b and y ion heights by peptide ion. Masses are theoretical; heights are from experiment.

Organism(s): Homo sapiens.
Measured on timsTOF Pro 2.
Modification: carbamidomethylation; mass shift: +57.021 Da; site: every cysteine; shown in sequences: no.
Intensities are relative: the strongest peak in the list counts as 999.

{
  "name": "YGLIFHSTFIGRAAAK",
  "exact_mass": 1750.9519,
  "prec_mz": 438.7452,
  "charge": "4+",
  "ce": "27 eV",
  "mz": [579.823, 467.777, 686.431, 1021.579, 833.499, 732.393, 1158.638],
  "rel": [999, 899, 881, 736, 536, 427, 409],
  "label": ["y(11)^2", "y(9)^2", "y(7)", "y(10)", "y(8)", "b(13)^2", "y(11)"]
}

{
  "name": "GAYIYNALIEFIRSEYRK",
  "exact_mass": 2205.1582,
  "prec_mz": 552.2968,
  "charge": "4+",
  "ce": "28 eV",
  "mz": [549.806, 819.952, 568.277, 727.412, 670.870, 292.129, 762.914, 762.930, 466.277, 901.483, 753.357],
  "rel": [999, 618, 578, 508, 491, 462, 456, 416, 387, 335, 277],
  "label": ["y(8)^2", "y(13)^2", "b(5)", "y(11)^2", "y(10)^2", "b(3)", "b(13)^2", "y(12)^2", "y(3)", "y(14)^2", "b(7)"]
}

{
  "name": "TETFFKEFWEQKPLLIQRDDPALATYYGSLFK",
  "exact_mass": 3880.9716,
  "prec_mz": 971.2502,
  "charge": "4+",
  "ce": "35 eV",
  "mz": [979.505, 978.493, 551.319, 1141.115, 332.145, 1330.704],
  "rel": [999, 901, 731, 687, 580, 250],
  "label": ["y(17)^2", "y(8)", "y(5)", "y(20)^2", "b(3)", "y(12)"]
}

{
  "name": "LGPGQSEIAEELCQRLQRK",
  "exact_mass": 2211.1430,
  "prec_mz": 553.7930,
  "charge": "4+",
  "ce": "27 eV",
  "mz": [715.880, 551.319, 494.777, 615.840, 782.404, 669.320, 680.362, 325.187, 772.422, 853.441, 880.460, 453.246],
  "rel": [999, 705, 669, 583, 461, 407, 398, 384, 335, 298, 163, 45],
  "label": ["y(11)^2", "y(8)^2", "y(7)^2", "y(9)^2", "b(8)", "b(7)", "y(10)^2", "b(4)", "y(12)^2", "b(9)", "y(14)^2", "b(5)"]
}

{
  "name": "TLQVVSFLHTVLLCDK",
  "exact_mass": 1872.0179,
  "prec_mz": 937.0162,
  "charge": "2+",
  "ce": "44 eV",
  "mz": [422.170, 343.198, 442.266, 535.254, 1126.625, 648.339, 262.140, 747.407, 775.435, 1098.598, 541.334, 888.519, 848.455, 985.514, 1451.862, 628.366, 1431.766, 1225.694, 1245.666, 1332.698],
  "rel": [999, 973, 701, 701, 675, 661, 655, 642, 602, 562, 549, 542, 483, 430, 423, 377, 344, 318, 218, 165],
  "label": ["y(3)", "b(3)", "b(4)", "y(4)", "b(10)", "y(5)", "y(2)", "y(6)", "b(7)", "y(9)", "b(5)", "b(8)", "y(7)", "y(8)", "b(13)", "b(6)", "y(12)", "b(11)", "y(10)", "y(11)"]
}

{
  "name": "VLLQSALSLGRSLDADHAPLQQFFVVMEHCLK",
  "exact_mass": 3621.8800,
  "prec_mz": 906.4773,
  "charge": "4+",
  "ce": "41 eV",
  "mz": [817.370, 719.354, 888.452, 326.244, 924.502, 613.367, 569.851, 1093.600, 409.188, 420.228, 508.257, 888.984, 655.325, 458.723, 923.971, 1050.014, 916.438, 557.286, 1354.232, 1162.575, 1231.164, 1157.629, 541.334, 454.302, 1015.506, 686.329, 725.456, 1309.643, 992.500, 612.372, 982.593, 812.488, 1533.808, 762.941],
  "rel": [999, 911, 863, 822, 809, 802, 754, 754, 734, 727, 707, 686, 659, 646, 639, 598, 591, 584, 578, 564, 557, 544, 537, 415, 408, 387, 387, 387, 374, 306, 272, 251, 177, 61],
  "label": ["y(6)", "y(11)^2", "y(14)^2", "b(3)", "b(18)^2", "b(12)^2", "b(11)^2", "b(21)^2", "y(6)^2", "y(3)", "y(8)^2", "b(17)^2", "y(10)^2", "y(7)^2", "y(15)^2", "y(17)^2", "y(7)", "y(4)", "b(25)^2", "y(9)", "b(23)^2", "b(22)^2", "b(5)", "b(4)", "y(8)", "y(5)", "b(7)", "y(10)", "y(16)^2", "b(6)", "b(10)", "b(8)", "b(28)^2", "b(15)^2"]
}

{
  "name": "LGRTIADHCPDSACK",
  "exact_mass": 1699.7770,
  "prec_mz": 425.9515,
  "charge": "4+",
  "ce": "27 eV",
  "mz": [864.469, 378.181, 637.269, 428.262, 465.213, 580.240, 541.346, 727.410, 612.383, 677.292, 837.323, 1024.499],
  "rel": [999, 895, 853, 833, 791, 759, 718, 718, 520, 458, 364, 94],
  "label": ["b(8)", "y(3)", "y(11)^2", "b(4)", "y(4)", "y(5)", "b(5)", "b(7)", "b(6)", "y(6)", "y(7)", "b(9)"]
}

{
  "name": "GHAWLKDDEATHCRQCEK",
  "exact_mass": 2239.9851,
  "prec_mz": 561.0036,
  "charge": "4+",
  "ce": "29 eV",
  "mz": [562.262, 595.264, 195.088, 774.812, 404.709, 266.125, 839.381, 462.222, 838.859, 720.346, 452.204, 565.288, 808.410, 880.376, 895.401, 1224.564],
  "rel": [999, 969, 715, 715, 642, 630, 623, 618, 581, 551, 539, 418, 375, 375, 345, 266],
  "label": ["b(10)^2", "y(9)^2", "b(2)", "y(12)^2", "b(7)^2", "b(3)", "b(14)^2", "b(8)^2", "y(13)^2", "y(5)", "b(4)", "b(5)", "b(7)", "y(6)", "y(14)^2", "b(11)"]
}

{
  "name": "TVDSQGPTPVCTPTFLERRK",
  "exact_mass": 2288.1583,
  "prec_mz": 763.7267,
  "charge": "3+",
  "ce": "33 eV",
  "mz": [879.970, 654.348, 1045.028, 851.459, 703.882, 752.409, 316.150, 987.515, 1142.515, 403.182, 943.999, 588.262, 982.484, 531.241],
  "rel": [999, 570, 503, 461, 455, 368, 362, 314, 304, 295, 263, 259, 215, 205],
  "label": ["y(15)^2", "y(10)^2", "y(18)^2", "y(14)^2", "y(11)^2", "y(12)^2", "b(3)", "y(17)^2", "b(11)", "b(4)", "y(16)^2", "b(6)", "b(10)", "b(5)"]
}

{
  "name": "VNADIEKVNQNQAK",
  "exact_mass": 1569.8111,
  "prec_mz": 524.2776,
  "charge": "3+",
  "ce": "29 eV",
  "mz": [679.357, 1171.643, 736.379, 400.183, 801.421, 588.310, 285.156, 702.353, 513.267],
  "rel": [999, 560, 481, 380, 375, 360, 338, 317, 169],
  "label": ["y(12)^2", "y(10)", "y(13)^2", "b(4)", "y(7)", "y(5)", "b(3)", "y(6)", "b(5)"]
}